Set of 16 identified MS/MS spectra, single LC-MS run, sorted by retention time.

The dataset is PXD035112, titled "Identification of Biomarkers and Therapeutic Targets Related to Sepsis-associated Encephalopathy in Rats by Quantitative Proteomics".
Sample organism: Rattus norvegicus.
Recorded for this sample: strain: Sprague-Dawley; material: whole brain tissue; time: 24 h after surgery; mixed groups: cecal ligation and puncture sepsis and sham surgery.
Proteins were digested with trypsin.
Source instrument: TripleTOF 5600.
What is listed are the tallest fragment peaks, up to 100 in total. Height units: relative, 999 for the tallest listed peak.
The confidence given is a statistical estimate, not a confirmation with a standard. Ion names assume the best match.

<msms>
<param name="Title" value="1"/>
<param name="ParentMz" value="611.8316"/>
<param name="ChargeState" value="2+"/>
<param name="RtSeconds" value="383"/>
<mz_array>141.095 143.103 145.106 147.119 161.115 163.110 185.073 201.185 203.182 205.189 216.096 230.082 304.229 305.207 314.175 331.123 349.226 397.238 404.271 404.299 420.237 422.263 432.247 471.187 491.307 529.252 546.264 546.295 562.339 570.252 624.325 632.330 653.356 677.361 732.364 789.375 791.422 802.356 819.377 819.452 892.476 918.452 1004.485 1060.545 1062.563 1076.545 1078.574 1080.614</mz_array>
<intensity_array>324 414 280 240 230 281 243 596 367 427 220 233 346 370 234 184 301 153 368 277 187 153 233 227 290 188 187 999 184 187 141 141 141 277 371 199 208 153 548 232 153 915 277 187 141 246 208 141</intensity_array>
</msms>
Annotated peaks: 546.295: y5 | 732.364: y7 | 491.307: b2 | 791.422: b5 | 562.339: b3 | 802.356: y8-17 | 892.476: b6
Assignment: (+304.21)-VSADNTVGR
Reliability: 0.98

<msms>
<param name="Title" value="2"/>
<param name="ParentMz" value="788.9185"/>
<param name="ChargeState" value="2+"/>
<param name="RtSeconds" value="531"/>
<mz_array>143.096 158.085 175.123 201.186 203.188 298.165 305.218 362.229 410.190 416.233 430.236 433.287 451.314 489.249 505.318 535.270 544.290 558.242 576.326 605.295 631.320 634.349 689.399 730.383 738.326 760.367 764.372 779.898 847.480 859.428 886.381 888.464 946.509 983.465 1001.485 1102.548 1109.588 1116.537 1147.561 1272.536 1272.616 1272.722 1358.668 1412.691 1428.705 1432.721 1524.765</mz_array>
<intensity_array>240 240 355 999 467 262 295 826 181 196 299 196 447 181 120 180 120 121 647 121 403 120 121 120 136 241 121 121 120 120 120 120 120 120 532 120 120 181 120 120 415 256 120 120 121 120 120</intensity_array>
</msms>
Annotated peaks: 362.229: b1 | 576.326: b3 | 1001.485: y9 | 631.320: y6 | 430.236: y4 | 760.367: y7 | 1116.537: y10 | 689.399: b4 | 779.898: prec-18(2+) | 544.290: y5 | 946.509: b6 | 983.465: y9-18 | 1147.561: b8
Assignment: (+304.21)-GVDLQESNPASR
Reliability: 0.99

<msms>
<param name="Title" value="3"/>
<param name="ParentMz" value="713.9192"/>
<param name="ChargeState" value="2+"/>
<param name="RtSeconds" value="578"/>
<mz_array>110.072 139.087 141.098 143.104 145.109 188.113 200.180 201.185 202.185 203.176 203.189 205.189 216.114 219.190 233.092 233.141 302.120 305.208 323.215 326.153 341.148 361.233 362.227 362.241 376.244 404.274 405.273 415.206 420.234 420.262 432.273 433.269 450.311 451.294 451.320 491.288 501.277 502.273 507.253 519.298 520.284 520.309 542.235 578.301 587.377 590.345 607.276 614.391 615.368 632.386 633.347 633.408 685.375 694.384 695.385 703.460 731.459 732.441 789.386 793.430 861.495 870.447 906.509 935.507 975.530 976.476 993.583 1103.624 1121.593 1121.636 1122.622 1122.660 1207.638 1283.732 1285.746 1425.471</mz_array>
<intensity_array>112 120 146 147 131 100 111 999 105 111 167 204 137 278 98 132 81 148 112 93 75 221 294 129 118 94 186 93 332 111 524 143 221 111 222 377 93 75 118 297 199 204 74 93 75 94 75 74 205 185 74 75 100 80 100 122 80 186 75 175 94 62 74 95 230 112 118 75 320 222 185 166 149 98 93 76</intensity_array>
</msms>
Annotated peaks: 362.227: b1 | 451.320: y1 | 615.368: b4-18 | 520.309: b3 | 405.273: a2 | 433.269: b2 | 695.385: y3 | 861.495: b6
Assignment: (+304.21)-GASIVEDK(+304.21)
Reliability: 0.90

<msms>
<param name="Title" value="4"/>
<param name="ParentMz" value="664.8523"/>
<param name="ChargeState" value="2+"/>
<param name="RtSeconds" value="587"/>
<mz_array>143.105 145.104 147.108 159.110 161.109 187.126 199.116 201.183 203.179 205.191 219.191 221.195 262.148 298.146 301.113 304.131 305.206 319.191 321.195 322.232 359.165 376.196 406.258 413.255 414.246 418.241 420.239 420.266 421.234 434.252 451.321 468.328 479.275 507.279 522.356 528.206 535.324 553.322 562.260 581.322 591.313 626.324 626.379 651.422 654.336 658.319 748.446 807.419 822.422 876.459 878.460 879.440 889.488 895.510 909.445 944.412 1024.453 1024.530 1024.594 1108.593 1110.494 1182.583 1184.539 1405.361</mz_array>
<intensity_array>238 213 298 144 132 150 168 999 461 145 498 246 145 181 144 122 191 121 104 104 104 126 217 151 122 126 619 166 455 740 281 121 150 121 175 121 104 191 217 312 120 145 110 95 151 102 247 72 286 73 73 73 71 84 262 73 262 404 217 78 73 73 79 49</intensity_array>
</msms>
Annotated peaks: 420.239: b1 | 822.422: y7 | 909.445: y8 | 562.260: y5 | 654.336: b3 | 479.275: a2 | 262.148: y2 | 376.196: y3 | 507.279: b2 | 359.165: y3-17 | 658.319: y6-17
Assignment: (+304.21)-DSFIGENSR
Reliability: 0.99

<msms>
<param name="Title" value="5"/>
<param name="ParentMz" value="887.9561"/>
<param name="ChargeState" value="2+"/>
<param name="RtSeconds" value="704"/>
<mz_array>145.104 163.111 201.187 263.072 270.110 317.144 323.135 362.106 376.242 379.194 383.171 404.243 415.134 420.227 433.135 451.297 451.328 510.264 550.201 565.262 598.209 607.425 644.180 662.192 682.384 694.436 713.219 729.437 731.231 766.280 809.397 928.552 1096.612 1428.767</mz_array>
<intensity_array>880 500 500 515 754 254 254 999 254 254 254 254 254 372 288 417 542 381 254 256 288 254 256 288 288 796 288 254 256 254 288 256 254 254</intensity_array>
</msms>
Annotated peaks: 362.106: b3 | 694.436: y4 | 433.135: b4 | 731.231: b7-17 | 928.552: y6 | 415.134: b4-18 | 1096.612: y8-18
Assignment: (+42.01)-GDM(+15.99)ANNSVAYSGVK(+304.21)
Reliability: 0.90

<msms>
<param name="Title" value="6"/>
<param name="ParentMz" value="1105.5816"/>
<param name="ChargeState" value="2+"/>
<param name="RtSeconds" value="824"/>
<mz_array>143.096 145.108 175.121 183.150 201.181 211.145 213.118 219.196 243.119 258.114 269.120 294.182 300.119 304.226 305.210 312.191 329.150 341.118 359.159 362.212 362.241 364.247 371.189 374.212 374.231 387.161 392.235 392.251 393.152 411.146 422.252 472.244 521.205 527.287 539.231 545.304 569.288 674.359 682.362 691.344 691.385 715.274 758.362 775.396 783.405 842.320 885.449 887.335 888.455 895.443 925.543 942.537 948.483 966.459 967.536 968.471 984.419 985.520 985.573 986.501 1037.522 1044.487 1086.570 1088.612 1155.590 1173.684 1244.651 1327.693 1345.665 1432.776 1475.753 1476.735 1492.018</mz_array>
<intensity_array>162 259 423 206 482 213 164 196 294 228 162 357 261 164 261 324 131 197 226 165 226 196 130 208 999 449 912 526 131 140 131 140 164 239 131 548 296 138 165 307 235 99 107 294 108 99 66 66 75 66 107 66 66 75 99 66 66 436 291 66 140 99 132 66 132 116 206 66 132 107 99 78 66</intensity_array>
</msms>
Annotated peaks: 545.304: y4 | 392.251: b1 | 985.520: y8 | 175.121: y1 | 294.182: internal TPI-18 | 312.191: internal TPI | 691.344: b4 | 775.396: y6 | 300.119: internal PSD | 527.287: y4-18 | 359.159: internal TEQ | 1244.651: y11 | 364.247: a1 | 472.244: internal ITEQ | 1037.522: b8 | 674.359: y5 | 1086.570: y9 | 1155.590: y10-18 | 758.362: y6-17 | 967.536: y8-18 | 966.459: b7 | 1327.693: y12-18
Assignment: (+304.21)-SPSDSSTASTPITEQIER
Reliability: 0.99

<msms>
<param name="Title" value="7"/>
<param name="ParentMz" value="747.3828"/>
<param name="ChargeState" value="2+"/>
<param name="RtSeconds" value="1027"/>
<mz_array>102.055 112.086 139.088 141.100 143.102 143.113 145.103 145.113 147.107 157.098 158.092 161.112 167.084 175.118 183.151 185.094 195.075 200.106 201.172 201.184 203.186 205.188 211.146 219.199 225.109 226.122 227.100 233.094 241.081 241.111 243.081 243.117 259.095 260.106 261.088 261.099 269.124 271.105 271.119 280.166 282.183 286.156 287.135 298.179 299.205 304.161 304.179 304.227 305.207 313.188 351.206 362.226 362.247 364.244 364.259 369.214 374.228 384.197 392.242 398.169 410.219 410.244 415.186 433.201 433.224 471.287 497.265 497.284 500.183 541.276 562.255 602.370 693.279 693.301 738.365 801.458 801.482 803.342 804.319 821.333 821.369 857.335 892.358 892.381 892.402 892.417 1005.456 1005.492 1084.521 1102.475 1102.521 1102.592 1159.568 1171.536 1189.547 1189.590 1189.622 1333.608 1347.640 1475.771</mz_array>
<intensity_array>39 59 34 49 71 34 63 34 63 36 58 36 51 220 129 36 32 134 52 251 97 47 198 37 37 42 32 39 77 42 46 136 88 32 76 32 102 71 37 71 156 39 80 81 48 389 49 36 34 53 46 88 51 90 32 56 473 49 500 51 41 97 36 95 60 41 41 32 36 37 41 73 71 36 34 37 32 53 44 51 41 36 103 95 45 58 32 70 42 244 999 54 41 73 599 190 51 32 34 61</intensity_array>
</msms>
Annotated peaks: 1102.521: y9 | 392.242: b1 | 304.161: y2 | 175.118: y1 | 433.201: y3 | 892.381: y7 | 364.244: a1 | 287.135: y2-17 | 602.370: b3 | 693.279: y5 | 112.086: immonium R-17 | 158.092: y1-17 | 803.342: y6-18 | 313.188: internal LAQ | 821.333: y6 | 804.319: y6-17 | 1084.521: y9-18 | 562.255: y4 | 471.287: b2-18 | 286.156: y2-18 | 102.055: immonium E | 541.276: internal PLAQM | 415.186: y3-18 | 738.365: prec-18(2+) | 1005.456: y8 | 801.482: b5
Assignment: (+304.21)-SPLAQMEEER
Reliability: 0.99

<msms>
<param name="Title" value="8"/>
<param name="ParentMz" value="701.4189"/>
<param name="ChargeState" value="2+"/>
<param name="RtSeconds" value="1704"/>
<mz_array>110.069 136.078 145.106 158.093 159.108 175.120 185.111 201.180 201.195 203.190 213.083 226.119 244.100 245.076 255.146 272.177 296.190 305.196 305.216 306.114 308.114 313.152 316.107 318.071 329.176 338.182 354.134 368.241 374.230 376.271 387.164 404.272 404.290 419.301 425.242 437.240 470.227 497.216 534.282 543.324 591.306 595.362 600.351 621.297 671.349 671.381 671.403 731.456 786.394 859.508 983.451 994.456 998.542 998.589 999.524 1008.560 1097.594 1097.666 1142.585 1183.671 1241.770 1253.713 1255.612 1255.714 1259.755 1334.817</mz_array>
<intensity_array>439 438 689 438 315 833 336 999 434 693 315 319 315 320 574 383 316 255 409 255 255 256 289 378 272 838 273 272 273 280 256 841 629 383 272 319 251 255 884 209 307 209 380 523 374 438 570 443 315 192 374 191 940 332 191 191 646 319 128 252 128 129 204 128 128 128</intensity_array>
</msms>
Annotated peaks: 175.120: y1 | 255.146: y2-17 | 731.456: b4 | 158.093: y1-17 | 671.381: y7 | 600.351: y6 | 543.324: y5 | 859.508: b6
Assignment: (+304.21)-VLVDAGSALPR
Reliability: 0.90

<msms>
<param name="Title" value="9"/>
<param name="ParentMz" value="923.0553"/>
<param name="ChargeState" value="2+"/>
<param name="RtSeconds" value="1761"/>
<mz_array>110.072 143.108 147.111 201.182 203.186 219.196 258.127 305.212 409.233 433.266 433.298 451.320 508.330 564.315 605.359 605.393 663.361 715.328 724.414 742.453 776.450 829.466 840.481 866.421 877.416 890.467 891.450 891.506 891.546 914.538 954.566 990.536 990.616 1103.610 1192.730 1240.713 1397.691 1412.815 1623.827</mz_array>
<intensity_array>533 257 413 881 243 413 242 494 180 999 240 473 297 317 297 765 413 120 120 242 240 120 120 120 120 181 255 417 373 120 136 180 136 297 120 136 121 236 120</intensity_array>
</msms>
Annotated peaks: 433.266: b1 | 605.393: y3 | 110.072: immonium H | 305.212: whole tag | 451.320: y1 | 891.506: b5 | 564.315: b2 | 508.330: y2 | 742.453: y4 | 776.450: b4 | 1412.815: y10 | 1240.713: b8 | 914.538: prec-17(2+)
Assignment: (+304.21)-QMVIDVLHPGK(+304.21)
Reliability: 0.99

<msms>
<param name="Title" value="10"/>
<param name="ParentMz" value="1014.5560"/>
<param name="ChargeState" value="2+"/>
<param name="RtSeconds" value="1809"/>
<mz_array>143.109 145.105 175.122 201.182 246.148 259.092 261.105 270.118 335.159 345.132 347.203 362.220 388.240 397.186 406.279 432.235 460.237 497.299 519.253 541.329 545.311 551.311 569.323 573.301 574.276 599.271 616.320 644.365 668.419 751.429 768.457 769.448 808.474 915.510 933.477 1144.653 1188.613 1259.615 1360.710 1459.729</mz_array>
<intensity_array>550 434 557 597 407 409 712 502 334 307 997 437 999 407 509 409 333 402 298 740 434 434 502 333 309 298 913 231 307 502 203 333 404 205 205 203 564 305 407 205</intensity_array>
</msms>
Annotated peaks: 347.203: y3 | 541.329: a2 | 1188.613: y12 | 569.323: b2 | 751.429: b4-18 | 551.311: b2-18 | 1360.710: y14 | 573.301: internal PGTGFL | 769.448: b4 | 1259.615: y13 | 519.253: y5 | 599.271: y6-17 | 933.477: y9 | 1459.729: y15
Assignment: (+304.21)-TYVTAPGTGFLPGDTAR
Reliability: 0.90

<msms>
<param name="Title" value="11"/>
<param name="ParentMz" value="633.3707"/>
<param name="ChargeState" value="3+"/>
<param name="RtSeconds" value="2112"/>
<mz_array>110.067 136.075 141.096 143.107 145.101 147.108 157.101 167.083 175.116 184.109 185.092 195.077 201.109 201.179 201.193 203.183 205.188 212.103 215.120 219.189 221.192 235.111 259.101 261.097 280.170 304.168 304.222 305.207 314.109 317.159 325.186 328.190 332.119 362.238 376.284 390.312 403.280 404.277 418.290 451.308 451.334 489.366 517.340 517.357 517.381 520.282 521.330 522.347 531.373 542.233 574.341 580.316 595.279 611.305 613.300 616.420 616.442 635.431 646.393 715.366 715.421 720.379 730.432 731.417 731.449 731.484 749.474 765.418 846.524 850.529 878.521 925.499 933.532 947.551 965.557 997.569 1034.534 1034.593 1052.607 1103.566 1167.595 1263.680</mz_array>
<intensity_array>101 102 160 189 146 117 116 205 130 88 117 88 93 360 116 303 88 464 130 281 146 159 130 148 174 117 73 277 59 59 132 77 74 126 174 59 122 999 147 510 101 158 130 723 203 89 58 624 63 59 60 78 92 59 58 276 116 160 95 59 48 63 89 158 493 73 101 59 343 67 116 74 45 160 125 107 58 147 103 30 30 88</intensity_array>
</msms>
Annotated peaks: 404.277: b1 | 517.357: b2 | 522.347: y2 | 451.308: y1 | 731.449: b4 | 846.524: y5 | 305.207: whole tag | 376.284: a1 | 635.431: y3 | 947.551: b6-18 | 489.366: a2 | 1034.593: b7-18 | 325.186: internal PNI | 965.557: b6 | 878.521: b5 | 616.442: b3 | 1052.607: b7 | 749.474: y4 | 1263.680: b9 | 850.529: a5
Assignment: (+304.21)-VIVDFSSPNIAK(+304.21)
Reliability: 0.99

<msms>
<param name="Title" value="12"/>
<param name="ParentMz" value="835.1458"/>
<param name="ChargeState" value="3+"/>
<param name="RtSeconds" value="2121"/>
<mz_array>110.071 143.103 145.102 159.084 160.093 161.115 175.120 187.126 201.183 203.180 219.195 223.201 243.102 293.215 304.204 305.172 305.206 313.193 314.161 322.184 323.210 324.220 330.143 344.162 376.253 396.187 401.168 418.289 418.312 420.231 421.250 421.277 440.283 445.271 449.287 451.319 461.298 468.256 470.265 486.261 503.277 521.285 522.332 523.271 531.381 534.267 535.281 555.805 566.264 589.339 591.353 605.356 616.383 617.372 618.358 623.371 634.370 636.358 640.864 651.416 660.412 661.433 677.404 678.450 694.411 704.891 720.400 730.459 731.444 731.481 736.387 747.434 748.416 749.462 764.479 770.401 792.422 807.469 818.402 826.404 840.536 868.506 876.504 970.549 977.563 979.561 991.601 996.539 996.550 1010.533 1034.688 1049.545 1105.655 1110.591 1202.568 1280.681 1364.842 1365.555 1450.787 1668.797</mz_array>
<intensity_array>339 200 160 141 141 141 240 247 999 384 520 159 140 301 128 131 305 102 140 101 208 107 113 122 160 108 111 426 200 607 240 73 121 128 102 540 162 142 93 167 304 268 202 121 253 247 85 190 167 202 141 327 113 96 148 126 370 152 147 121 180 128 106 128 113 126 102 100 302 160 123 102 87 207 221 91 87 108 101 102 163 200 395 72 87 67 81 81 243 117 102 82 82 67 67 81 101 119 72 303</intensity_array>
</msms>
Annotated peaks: 451.319: y1 | 418.289: b1 | 634.370: y3-17 | 110.071: immonium H | 605.356: b8(2+) | 731.444: b4 | 531.381: b2 | 764.479: y4 | 868.506: b5 | 555.805: b7(2+) | 660.412: b3 | 640.864: b9(2+) | 704.891: b10(2+) | 770.401: b11(2+) | 1110.591: b7 | 979.561: b6-17
Assignment: (+304.21)-ILEAHQNVAQMSLIEAK(+304.21)
Reliability: 0.99

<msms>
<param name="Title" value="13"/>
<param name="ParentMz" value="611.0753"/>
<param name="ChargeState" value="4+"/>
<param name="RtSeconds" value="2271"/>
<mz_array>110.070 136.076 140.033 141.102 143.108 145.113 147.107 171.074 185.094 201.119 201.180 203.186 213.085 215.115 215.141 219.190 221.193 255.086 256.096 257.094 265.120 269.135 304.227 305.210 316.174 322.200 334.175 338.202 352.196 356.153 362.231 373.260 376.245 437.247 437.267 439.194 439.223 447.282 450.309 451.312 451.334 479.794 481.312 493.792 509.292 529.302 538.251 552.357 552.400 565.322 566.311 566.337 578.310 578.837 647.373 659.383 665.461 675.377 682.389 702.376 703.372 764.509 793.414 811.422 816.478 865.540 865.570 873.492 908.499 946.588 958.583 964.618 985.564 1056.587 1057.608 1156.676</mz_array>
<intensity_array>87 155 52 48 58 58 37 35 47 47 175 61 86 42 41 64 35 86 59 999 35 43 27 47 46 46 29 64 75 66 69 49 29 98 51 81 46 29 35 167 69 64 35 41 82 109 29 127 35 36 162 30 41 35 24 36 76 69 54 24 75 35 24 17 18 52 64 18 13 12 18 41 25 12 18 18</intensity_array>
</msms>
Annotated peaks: 451.312: y1 | 136.076: immonium Y | 529.302: b8(2+) | 437.247: b6(2+) | 110.070: immonium H | 352.196: b4(2+) | 703.372: b4 | 362.231: b1 | 682.389: y3 | 305.210: whole tag | 493.792: b7(2+) | 578.837: b9(2+) | 481.312: a2 | 793.414: y4-18 | 873.492: b6 | 1156.676: b9 | 816.478: b5 | 1057.608: b8 | 811.422: y4
Assignment: (+304.21)-GFGHIGIAVPDVYEAC(+57.02)K(+304.21)
Reliability: 0.99

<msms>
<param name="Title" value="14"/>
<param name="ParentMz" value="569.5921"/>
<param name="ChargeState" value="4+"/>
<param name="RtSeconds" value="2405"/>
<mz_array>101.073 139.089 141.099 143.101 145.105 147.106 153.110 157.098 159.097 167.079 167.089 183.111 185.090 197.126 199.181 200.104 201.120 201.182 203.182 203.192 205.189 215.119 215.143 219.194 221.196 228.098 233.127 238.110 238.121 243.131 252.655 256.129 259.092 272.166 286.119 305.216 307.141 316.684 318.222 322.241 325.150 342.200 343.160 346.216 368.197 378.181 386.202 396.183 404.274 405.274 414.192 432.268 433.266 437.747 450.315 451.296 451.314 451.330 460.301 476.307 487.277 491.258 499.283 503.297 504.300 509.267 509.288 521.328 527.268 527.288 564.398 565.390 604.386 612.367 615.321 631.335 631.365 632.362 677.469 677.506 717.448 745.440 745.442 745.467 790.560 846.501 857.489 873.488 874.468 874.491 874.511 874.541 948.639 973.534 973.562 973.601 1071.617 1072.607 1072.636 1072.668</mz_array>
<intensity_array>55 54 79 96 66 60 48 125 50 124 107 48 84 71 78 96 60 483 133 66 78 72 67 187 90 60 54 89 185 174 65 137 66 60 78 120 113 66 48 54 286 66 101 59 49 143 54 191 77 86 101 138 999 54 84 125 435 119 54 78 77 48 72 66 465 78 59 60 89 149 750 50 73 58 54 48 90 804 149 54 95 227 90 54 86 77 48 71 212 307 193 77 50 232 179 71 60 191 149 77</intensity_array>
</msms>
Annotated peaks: 433.266: b1 | 632.362: b3 | 564.398: y2 | 504.300: b2 | 451.314: y1 | 874.491: b5 | 973.562: b6 | 1072.636: b7 | 677.469: y3 | 256.129: internal PSA | 414.192: internal PSASA | 343.160: internal PSAS | 717.448: a4 | 745.442: b4 | 405.274: a1 | 790.560: y4 | 476.307: a2 | 487.277: b2-17 | 342.200: internal IEV | 948.639: y6
Assignment: (+304.21)-QAQIEVVPSASALIIK(+304.21)
Reliability: 0.99

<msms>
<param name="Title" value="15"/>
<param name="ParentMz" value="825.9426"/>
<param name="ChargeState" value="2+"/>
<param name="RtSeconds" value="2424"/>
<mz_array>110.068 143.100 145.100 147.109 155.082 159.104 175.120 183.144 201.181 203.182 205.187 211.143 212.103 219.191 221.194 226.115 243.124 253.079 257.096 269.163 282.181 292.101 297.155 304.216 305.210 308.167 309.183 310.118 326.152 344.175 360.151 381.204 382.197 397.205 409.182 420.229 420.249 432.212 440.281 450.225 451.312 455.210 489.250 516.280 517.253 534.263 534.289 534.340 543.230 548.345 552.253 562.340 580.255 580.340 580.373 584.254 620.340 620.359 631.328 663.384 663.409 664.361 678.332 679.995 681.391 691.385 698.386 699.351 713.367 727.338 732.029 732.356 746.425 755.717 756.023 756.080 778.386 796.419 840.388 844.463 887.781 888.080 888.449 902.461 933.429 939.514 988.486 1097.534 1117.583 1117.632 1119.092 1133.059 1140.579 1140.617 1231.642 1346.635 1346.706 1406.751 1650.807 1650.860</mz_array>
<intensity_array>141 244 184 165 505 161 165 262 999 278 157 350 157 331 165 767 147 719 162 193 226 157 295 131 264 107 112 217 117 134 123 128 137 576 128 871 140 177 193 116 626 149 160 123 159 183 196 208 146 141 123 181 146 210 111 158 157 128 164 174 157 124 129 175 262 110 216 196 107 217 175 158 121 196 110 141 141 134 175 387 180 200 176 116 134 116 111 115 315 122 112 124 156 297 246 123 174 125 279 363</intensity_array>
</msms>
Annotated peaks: 1650.860: prec | 1117.583: y9 | 1231.642: y10 | 534.340: y4 | 534.289: b2 | 663.384: y5 | 175.120: y1 | 631.328: b3 | 517.253: b2-17 | 516.280: b2-18 | 988.486: b6
Assignment: (+304.21)-DNPIEDELVFR
Reliability: 0.90

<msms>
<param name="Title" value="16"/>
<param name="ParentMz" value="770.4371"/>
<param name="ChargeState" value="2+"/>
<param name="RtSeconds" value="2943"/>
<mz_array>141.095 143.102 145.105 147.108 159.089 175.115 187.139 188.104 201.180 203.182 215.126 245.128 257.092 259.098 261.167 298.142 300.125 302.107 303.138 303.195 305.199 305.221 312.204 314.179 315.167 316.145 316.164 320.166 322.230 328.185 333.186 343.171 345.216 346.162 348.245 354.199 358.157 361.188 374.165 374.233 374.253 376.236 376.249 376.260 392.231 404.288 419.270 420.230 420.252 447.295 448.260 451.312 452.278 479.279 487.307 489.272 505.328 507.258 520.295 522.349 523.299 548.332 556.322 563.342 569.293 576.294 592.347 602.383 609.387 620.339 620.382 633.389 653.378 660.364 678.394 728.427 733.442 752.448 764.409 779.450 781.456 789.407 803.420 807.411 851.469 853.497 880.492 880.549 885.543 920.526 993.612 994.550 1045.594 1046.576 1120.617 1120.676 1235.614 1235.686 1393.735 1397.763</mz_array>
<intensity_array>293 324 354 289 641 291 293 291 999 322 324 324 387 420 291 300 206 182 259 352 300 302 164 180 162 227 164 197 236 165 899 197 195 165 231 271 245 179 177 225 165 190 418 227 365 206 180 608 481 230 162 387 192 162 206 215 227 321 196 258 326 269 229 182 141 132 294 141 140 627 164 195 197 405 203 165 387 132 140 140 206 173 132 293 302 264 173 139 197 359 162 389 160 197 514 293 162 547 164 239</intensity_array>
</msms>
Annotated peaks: 333.186: y3 | 420.230: b1 | 1120.617: y10 | 660.364: y6 | 733.442: b4 | 920.526: y8 | 245.128: y2-17 | 592.347: a3 | 175.115: y1 | 789.407: y7-18 | 880.492: b5 | 316.164: y3-17 | 479.279: a2
Assignment: (+304.21)-DSLIFLVDASR
Reliability: 0.90